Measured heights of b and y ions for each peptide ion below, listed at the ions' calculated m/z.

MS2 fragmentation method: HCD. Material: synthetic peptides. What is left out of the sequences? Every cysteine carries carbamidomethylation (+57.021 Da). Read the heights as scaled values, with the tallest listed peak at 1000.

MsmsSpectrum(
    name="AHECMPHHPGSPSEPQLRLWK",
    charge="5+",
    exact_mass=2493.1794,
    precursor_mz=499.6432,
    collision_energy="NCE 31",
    peak_list=[(147.113,360,"y1"),(209.103,380,"b2"),(223.642,50,"y3^2+"),(301.692,60,"y4^2+"),(314.196,60,"y7^3+"),(315.112,60,"b5^2+"),(333.192,40,"y2"),(334.134,20,"b8^3+"),(338.146,150,"b3"),(385.492,110,"b10^3+"),(414.503,80,"b11^3+"),(418.572,340,"y10^3+"),(422.264,30,"y6^2+"),(432.168,50,"b7^2+"),(446.276,630,"y3"),(466.589,160,"y12^3+"),(470.790,1000,"y7^2+"),(498.177,210,"b4"),(498.940,450,"y13^3+"),(500.697,450,"b8^2+"),(535.311,60,"y8^2+"),(544.627,1000,"y14^3+"),(577.735,120,"b10^2+"),(578.827,190,"y9^2+"),(590.313,30,"y15^3+"),(602.377,250,"y4"),(621.251,150,"b11^2+"),(627.354,330,"y10^2+"),(629.217,120,"b5"),(670.870,190,"y11^2+"),(699.380,70,"y12^2+"),(715.461,130,"y5"),(726.270,20,"b6"),(747.907,190,"y13^2+"),(816.436,70,"y14^2+"),(843.520,110,"y6"),(863.329,270,"b7"),(940.573,320,"y7"),(1000.388,70,"b8"),(1069.615,40,"y8"),(1156.647,30,"y9")]
)

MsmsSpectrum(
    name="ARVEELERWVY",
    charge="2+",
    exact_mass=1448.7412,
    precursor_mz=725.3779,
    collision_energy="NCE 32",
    peak_list=[(456.257,200,"b4"),(492.267,1000,"b8^2+"),(585.299,600,"b5"),(623.330,400,"y4"),(634.841,600,"b10^2+"),(827.426,400,"b7"),(865.457,400,"y6"),(994.499,400,"y7"),(1123.542,400,"y8"),(1222.610,400,"y9")]
)

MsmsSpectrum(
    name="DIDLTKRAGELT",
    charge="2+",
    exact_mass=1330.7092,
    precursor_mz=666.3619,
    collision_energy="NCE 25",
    peak_list=[(120.066,70,"y1"),(229.118,370,"b2"),(233.150,110,"y2"),(344.145,670,"b3"),(419.214,30,"y4"),(438.251,40,"y8^2+"),(457.229,140,"b4"),(485.769,30,"b9^2+"),(490.251,30,"y5"),(494.793,490,"y9^2+"),(550.291,400,"b10^2+"),(552.306,830,"y10^2+"),(558.277,130,"b5"),(606.833,1000,"b11^2+"),(608.848,720,"y11^2+"),(646.352,270,"y6"),(774.447,270,"y7"),(842.473,80,"b7"),(875.495,490,"y8"),(913.510,50,"b8"),(970.532,30,"b9"),(988.579,130,"y9"),(1099.574,80,"b10"),(1103.605,340,"y10"),(1212.658,30,"b11")]
)

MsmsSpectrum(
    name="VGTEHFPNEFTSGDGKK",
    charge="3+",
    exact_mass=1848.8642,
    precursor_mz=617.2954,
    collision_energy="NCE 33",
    peak_list=[(147.113,160,"y1"),(157.097,140,"b2"),(258.145,70,"b3"),(275.208,60,"y2"),(296.158,70,"y6^2+"),(332.229,330,"y3"),(336.161,20,"b6^2+"),(346.682,100,"y7^2+"),(387.187,40,"b4"),(420.217,60,"y8^2+"),(441.709,80,"b8^2+"),(447.256,50,"y4"),(504.278,320,"y5"),(506.230,230,"b9^2+"),(524.246,130,"b5"),(579.764,20,"b10^2+"),(590.286,90,"y11^2+"),(591.310,780,"y6"),(630.288,40,"b11^2+"),(663.820,50,"y12^2+"),(671.315,420,"b6"),(692.357,1000,"y7"),(732.349,70,"y13^2+"),(768.367,30,"b7"),(796.871,30,"y14^2+"),(839.426,340,"y8"),(847.394,40,"y15^2+"),(875.905,220,"y16^2+"),(882.410,110,"b8"),(968.468,80,"y9"),(1011.453,340,"b9"),(1082.511,40,"y10"),(1158.521,40,"b10"),(1179.564,180,"y11"),(1326.632,40,"y12")]
)

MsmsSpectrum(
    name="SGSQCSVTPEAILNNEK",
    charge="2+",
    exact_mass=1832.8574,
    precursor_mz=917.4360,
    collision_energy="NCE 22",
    peak_list=[(147.113,30,"y1"),(276.155,20,"y2"),(360.151,60,"b4"),(390.198,60,"y3"),(504.241,130,"y4"),(520.182,110,"b5"),(607.214,60,"b6"),(617.325,230,"y5"),(706.282,300,"b7"),(730.409,90,"y6"),(737.864,30,"y13^2+"),(801.446,80,"y7"),(801.893,70,"y14^2+"),(807.330,470,"b8"),(845.409,60,"y15^2+"),(1027.542,1000,"y9"),(1033.426,50,"b10"),(1104.463,50,"b11"),(1128.589,780,"y10"),(1217.547,130,"b12"),(1227.658,100,"y11"),(1314.690,150,"y12"),(1330.631,50,"b13"),(1474.721,80,"y13")]
)

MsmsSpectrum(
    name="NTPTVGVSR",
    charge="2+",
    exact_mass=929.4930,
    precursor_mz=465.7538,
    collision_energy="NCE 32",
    peak_list=[(175.119,60,"y1"),(216.098,130,"b2"),(262.151,40,"y2"),(358.208,310,"y7^2+"),(361.219,20,"y3"),(408.732,20,"y8^2+"),(418.241,260,"y4"),(517.309,290,"y5"),(618.357,350,"y6"),(715.410,1000,"y7")]
)